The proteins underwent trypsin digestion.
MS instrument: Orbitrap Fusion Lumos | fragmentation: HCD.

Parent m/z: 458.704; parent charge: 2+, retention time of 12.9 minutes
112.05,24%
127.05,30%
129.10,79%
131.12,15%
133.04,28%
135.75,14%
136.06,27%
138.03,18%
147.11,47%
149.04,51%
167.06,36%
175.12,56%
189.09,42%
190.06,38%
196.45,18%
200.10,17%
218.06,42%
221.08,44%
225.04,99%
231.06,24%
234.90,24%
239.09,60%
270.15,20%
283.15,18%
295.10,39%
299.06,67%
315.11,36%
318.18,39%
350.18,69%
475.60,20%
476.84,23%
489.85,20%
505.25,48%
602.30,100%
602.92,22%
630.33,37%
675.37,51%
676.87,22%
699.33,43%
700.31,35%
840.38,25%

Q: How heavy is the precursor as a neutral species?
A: 915.393 Da [(m/z − 1.00728) × 2].

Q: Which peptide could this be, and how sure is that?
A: C[Carbamidomethyl]GPPPM[Oxidation]NK 99%

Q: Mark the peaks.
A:
| m/z | ion |
|---|---|
| 602.30 | y5 |
| 129.10 | y1-H2O |
| 350.18 | y6++ |
| 505.25 | y4 |
| 147.11 | y1 |
| 218.06 | b2 |
| 318.18 | y6-CH4SO++ |
| 190.06 | a2 |
| 315.11 | b3 |
| 133.04 | a1 |